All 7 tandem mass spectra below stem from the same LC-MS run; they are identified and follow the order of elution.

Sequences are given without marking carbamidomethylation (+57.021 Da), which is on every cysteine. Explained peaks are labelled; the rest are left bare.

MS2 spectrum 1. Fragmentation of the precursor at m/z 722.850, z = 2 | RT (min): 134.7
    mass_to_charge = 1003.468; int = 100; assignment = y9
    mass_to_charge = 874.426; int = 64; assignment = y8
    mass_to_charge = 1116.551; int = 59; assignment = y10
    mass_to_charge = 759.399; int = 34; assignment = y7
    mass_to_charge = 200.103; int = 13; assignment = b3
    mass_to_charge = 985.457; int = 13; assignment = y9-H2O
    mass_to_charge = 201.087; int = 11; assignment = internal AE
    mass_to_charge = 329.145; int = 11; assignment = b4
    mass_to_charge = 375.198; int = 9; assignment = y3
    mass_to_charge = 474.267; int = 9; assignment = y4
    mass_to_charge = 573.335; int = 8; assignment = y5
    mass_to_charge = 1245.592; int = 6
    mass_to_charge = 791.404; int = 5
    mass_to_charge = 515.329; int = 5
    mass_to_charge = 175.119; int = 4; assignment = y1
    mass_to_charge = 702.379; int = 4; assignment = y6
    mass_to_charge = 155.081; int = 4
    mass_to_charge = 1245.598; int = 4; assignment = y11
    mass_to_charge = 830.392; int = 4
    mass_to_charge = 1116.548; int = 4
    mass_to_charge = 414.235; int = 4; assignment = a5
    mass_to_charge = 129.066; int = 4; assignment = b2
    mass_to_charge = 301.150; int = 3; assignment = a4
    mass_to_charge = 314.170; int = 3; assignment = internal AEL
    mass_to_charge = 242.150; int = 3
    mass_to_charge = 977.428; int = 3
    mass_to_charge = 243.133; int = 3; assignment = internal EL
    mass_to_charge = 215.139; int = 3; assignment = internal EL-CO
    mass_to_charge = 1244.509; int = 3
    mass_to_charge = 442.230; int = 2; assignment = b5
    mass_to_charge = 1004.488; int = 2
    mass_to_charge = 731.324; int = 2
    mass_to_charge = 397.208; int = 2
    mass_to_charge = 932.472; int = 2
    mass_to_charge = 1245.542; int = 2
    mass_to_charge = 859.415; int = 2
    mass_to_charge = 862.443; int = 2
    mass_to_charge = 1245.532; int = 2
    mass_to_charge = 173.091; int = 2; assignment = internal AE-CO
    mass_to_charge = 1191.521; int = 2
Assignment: GAAELEDGEVVAER (confident, 99%)
Mods: none; Calculated monoisotopic mass: 1443.6842 Da; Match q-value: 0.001; Species: Schaalia odontolytica

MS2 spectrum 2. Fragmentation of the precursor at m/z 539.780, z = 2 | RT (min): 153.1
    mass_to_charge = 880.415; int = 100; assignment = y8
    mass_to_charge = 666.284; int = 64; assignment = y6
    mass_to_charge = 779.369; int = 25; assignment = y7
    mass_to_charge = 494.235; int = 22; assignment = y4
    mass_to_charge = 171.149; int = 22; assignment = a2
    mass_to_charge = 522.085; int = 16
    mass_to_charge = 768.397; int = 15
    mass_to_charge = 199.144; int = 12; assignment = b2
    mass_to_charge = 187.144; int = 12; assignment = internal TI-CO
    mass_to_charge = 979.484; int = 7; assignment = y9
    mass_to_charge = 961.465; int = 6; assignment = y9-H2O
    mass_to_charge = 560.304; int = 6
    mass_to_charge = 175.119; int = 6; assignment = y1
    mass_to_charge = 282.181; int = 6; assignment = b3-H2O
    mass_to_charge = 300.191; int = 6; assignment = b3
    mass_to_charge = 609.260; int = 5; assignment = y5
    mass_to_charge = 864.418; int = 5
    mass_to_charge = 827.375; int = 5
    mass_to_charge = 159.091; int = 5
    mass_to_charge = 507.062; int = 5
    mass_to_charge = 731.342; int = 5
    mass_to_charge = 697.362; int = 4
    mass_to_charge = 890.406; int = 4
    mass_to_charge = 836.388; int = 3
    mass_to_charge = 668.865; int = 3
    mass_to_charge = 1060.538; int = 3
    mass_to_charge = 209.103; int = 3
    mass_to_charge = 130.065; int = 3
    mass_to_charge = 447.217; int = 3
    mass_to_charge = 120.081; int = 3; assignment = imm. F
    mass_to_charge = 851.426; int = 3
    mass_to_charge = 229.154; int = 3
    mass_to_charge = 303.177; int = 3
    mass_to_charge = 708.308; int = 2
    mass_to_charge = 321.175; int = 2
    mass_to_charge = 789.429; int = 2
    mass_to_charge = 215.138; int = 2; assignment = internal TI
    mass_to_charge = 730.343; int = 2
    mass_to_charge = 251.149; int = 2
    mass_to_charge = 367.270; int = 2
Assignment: VVTIGDGFDR (confident, 99%)
Mods: none; Calculated monoisotopic mass: 1077.5455 Da; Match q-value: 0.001; Species: Schaalia odontolytica

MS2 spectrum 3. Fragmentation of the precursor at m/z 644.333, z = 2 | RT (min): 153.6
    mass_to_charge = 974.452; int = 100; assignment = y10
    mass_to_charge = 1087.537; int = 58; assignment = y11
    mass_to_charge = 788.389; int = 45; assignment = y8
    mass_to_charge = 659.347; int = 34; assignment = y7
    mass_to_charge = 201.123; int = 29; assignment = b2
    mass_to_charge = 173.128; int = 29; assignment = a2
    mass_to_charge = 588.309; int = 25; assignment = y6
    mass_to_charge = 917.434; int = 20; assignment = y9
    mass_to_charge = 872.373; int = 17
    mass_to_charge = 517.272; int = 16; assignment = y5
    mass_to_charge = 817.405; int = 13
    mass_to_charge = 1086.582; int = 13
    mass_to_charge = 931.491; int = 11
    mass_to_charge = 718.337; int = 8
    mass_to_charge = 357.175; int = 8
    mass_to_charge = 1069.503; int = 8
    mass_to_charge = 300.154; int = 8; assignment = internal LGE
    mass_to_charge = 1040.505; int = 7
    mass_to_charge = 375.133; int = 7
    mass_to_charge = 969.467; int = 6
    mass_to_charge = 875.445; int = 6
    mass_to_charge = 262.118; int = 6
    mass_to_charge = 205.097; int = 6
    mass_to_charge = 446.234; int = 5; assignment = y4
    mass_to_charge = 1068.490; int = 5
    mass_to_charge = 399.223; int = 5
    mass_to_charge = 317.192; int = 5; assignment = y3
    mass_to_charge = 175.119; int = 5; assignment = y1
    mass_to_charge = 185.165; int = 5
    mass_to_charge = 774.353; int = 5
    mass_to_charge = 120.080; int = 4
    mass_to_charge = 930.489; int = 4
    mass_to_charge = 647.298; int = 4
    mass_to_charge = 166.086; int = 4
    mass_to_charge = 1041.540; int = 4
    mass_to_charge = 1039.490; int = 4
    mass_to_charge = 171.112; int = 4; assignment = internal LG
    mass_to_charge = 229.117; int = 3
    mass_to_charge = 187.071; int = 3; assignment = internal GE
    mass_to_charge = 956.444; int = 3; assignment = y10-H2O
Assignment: SILGEEAAAEAAR (confident, 99%)
Mods: none; Calculated monoisotopic mass: 1286.6466 Da; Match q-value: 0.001

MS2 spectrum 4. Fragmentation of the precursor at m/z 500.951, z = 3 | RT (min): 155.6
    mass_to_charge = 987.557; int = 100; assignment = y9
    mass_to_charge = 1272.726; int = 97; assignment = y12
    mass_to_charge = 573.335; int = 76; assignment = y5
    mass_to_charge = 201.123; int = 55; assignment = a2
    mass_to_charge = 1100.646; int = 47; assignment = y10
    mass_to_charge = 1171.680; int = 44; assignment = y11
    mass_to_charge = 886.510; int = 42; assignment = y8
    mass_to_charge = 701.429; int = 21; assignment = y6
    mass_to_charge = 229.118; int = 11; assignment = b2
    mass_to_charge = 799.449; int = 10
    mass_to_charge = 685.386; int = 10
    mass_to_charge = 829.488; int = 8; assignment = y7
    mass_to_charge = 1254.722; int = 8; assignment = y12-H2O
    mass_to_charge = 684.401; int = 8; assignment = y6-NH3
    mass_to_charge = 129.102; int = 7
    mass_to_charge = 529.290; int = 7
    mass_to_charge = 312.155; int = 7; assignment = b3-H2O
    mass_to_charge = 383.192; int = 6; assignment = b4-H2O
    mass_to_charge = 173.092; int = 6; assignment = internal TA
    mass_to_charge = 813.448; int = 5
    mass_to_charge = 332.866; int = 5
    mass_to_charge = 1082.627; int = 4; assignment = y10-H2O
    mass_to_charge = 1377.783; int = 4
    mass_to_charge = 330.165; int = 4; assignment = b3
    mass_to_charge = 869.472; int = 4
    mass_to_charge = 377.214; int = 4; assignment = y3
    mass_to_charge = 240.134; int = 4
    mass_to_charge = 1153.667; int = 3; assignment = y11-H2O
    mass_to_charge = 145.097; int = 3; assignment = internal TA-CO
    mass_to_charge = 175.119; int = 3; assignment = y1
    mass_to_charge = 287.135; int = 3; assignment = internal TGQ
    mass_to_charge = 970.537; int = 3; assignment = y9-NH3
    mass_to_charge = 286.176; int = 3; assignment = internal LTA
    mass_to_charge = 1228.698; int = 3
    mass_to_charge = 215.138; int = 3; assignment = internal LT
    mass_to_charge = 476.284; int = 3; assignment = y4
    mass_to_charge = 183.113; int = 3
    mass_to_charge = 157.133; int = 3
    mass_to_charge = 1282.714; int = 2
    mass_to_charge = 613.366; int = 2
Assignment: DLTAITGQKPVTTR (confident, 99%)
Mods: none; Calculated monoisotopic mass: 1499.8308 Da; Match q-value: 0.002; Species: Schaalia odontolytica

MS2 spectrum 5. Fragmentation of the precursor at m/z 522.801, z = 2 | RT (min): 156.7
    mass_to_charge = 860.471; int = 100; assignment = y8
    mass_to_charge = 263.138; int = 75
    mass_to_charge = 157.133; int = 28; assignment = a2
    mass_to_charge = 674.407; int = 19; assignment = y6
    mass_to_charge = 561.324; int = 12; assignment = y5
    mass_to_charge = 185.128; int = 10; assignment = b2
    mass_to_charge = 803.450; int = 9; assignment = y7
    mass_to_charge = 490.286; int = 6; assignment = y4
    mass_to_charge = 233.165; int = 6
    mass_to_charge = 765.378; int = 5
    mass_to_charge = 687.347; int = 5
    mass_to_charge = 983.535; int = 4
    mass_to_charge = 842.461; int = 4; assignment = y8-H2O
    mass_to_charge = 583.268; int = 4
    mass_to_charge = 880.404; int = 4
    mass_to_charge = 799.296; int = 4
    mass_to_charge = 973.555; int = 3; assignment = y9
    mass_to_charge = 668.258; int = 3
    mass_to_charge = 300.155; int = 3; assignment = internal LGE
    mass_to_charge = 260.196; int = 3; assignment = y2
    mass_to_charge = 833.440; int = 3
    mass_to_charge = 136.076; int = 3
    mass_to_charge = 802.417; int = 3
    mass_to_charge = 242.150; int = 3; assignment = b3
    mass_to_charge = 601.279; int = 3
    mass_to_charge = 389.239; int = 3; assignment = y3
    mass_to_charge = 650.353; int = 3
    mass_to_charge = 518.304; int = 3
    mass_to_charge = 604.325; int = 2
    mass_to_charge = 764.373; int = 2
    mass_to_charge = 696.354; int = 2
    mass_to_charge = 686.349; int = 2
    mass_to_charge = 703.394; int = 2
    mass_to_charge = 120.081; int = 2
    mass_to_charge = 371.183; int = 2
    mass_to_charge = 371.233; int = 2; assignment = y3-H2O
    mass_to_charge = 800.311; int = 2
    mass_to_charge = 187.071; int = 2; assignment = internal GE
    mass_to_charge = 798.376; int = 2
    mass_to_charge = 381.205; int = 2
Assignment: ALGELATELK (confident, 99%)
Mods: none; Calculated monoisotopic mass: 1043.5863 Da; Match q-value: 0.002; Species: Schaalia odontolytica

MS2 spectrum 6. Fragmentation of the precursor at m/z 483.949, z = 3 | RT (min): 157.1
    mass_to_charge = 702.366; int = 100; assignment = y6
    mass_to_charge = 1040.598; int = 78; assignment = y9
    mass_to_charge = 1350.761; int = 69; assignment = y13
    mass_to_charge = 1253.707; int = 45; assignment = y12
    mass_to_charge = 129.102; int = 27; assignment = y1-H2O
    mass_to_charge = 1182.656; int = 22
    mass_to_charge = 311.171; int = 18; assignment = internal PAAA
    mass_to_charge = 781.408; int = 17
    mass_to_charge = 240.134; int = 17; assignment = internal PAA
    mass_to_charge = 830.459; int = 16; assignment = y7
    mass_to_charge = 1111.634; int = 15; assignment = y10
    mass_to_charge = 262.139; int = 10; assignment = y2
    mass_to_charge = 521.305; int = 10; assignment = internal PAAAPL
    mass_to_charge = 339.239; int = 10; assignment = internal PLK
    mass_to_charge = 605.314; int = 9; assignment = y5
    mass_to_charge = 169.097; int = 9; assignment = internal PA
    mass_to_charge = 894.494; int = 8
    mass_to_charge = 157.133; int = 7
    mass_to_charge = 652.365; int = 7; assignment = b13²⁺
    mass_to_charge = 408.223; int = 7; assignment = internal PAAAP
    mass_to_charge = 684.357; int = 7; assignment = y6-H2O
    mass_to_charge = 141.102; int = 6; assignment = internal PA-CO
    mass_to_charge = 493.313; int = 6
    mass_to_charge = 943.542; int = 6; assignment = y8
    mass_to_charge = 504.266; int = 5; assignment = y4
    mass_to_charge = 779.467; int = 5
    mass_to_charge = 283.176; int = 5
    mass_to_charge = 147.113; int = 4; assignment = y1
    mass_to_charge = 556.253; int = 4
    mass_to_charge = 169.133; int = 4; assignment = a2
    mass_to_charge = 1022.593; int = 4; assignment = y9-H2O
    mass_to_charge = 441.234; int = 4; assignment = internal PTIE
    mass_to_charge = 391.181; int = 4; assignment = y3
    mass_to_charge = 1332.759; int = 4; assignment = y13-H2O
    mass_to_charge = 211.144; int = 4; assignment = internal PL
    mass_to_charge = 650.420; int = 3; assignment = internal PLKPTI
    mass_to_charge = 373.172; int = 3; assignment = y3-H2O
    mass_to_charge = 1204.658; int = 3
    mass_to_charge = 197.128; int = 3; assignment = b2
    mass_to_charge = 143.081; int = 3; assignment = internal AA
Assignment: VPAAAPLKPTIEDK (confident, 99%)
Mods: none; Calculated monoisotopic mass: 1448.8239 Da; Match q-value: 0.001

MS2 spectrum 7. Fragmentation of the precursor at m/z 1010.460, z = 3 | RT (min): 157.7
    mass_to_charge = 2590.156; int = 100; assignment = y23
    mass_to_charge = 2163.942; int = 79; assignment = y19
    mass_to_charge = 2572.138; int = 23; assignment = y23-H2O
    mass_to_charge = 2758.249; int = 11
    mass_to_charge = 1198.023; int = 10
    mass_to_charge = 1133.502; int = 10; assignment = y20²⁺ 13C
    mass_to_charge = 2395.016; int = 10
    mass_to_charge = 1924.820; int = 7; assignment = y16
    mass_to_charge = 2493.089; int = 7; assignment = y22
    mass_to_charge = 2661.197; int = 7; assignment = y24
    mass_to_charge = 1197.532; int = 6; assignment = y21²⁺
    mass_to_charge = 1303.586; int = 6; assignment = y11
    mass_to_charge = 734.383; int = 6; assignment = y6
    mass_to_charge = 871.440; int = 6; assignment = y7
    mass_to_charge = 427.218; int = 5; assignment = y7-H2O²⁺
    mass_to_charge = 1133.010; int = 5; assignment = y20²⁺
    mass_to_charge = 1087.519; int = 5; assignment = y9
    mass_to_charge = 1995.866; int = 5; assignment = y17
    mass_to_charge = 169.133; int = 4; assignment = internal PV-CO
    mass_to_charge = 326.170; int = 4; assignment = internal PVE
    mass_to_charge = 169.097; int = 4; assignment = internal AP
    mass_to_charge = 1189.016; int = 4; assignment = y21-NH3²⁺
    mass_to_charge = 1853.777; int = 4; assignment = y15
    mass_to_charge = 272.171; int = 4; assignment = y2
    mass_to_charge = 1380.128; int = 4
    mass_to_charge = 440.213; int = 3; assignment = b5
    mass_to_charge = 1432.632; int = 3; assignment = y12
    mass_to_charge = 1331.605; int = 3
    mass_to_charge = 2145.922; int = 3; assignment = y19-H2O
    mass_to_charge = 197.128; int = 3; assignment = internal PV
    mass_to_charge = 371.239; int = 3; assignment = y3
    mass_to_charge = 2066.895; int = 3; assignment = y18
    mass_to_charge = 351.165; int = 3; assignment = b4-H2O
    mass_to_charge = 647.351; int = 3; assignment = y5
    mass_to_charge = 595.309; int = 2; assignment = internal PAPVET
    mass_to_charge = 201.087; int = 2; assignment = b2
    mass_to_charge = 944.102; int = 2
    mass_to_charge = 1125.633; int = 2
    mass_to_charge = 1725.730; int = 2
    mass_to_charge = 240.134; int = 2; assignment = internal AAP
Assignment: EAAPAPVETPAAAEYEESESEHSFEVPR (confident, 99%)
Mods: none; Calculated monoisotopic mass: 3028.3574 Da; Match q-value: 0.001; Species: Schaalia odontolytica

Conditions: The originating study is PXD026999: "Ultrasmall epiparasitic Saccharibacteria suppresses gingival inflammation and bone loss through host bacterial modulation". The sample material stems from Schaalia odontolytica. The study asks how association with the ultrasmall epibiont Saccharibacteria (TM7) changes its host bacterium Schaalia odontolytica XH001 and its ability to induce periodontal inflammation. Cell wall proteomes of XH001 cultures with and without the TM7 epibiont (5 biological replicates each) were compared by nanoLC-MS/MS. Enzymatic digestion was performed using trypsin. Source instrument: Orbitrap Fusion.